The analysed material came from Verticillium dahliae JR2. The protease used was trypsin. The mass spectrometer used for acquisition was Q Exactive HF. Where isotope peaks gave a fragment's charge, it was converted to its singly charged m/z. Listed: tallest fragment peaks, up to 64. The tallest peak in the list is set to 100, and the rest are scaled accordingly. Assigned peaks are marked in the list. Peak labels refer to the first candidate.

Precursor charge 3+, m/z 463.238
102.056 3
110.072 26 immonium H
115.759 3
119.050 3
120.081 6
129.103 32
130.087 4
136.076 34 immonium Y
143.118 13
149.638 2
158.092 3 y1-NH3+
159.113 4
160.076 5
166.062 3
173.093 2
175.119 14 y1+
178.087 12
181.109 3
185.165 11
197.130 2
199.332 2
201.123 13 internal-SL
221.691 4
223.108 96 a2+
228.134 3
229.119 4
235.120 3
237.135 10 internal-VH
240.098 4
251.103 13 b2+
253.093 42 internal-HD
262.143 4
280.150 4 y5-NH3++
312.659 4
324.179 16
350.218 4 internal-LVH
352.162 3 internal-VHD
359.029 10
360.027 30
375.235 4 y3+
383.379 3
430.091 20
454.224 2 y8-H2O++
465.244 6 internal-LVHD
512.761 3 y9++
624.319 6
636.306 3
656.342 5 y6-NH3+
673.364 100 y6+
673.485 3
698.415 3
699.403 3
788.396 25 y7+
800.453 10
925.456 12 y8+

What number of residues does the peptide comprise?
The peptide is 12 residues long.

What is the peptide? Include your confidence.
SYLVHDPNSSLR (99%)

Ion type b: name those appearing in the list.
b2.

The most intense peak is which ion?
The annotation at m/z 673.364 is y6+, which stands for the last 6 residues (PNSSLR), charge 1+.

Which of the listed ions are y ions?
y1, y3, y6, y7, y8 and y9.

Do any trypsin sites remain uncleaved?
None.